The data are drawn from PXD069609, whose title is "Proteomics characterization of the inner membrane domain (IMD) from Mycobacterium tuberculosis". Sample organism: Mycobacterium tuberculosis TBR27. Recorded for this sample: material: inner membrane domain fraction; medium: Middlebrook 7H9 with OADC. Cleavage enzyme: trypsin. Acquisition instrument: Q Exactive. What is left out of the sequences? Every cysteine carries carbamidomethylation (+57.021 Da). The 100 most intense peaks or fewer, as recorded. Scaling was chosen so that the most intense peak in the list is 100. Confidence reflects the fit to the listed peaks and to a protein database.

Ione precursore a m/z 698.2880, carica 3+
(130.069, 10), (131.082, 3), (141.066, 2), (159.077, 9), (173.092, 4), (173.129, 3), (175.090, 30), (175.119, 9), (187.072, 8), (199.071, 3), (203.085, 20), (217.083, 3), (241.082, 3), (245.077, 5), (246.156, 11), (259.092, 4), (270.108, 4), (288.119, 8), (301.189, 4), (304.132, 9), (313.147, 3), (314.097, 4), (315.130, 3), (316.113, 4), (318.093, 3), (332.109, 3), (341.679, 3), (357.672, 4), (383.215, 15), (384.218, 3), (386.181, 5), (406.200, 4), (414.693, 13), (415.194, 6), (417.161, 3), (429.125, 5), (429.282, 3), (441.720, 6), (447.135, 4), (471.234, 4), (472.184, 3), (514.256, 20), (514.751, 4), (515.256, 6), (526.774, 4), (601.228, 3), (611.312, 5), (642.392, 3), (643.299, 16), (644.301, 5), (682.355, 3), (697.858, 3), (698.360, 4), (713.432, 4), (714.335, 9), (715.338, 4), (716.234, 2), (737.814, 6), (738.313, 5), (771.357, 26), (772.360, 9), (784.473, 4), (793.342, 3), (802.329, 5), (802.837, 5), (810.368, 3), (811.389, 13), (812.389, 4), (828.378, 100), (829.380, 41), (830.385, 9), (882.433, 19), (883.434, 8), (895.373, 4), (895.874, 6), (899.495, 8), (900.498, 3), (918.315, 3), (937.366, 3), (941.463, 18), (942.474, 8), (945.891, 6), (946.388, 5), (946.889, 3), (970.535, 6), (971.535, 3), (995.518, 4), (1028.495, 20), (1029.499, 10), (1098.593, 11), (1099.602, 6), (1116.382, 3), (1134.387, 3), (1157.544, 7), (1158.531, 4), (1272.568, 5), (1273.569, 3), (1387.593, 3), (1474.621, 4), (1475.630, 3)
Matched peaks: y1 +R = 175.119, y2 +A = 246.156, y3 +H = 383.215, y4 +M = 514.256, y5 +E = 643.299, y6 +A = 714.335, y6++ = 357.672, y7 +G = 771.357, y7++ = 386.181, y8 +G = 828.378, y8++ = 414.693, y9 +L = 941.463, y9++ = 471.234, y10 +S = 1028.495, y10++ = 514.751, y11 +E = 1157.544, y12 +D = 1272.568, y13 +D = 1387.593, y14 +S = 1474.621, y14++ = 737.814, y15++ +E = 802.329, y17++ +GE = 895.373, y18++ +T = 945.891, b2 +MA = 203.085, b3 +T = 304.132, y5-H2O++ = 313.147, y8-H2O = 810.368, b5-H2O = 472.184, b6-H2O = 601.228, b9-H2O = 918.315, b11-H2O = 1134.387, a2 = 175.090, int. TG-CO = 131.082, int. TG-H2O = 141.066, int. TG = 159.077, int. AT = 173.092, int. GE = 187.072, int. ES-H2O = 199.071, int. ES = 217.083, int. EE-H2O = 241.082, int. DE = 245.077, int. EE = 259.092, int. TGE-H2O = 270.108, int. TGE = 288.119, int. ESD-H2O = 314.097, int. GGAE = 315.130, int. GEE = 316.113, int. SDD = 318.093, int. ESD = 332.109, int. TGEE = 417.161, int. ESDD = 447.135, y3 M+1 = 384.218, y8++ M+1 = 415.194, y4 M+1 = 515.256, y5 M+1 = 644.301, y6 M+1 = 715.338, y14++ M+1 = 738.313, y7 M+1 = 772.360, y15++ M+1 = 802.837, y8 M+1 = 829.380, y8 M+2 = 830.385, y17++ M+1 = 895.874, y9 M+1 = 942.474, y18++ M+1 = 946.388, y18++ M+2 = 946.889, y10 M+1 = 1029.499, y11 M+1 = 1158.531, y12 M+1 = 1273.569, y14 M+1 = 1475.630
Leading candidate: MATGEESDDESLGGAEMHAR
ID confidence: 0.99
Modified residues: none; Formula: C81H129N25O36S2; Share of listed intensity explained: 78%; Bonds covered: 17 of 19; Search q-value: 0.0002; From protein: Probable biotin-dependent acyl-coenzyme A carboxylase beta2 subunit (accD2, O86318); Protein's organism: Mycobacterium tuberculosis; Precursor neutral mass: 2091.842 Da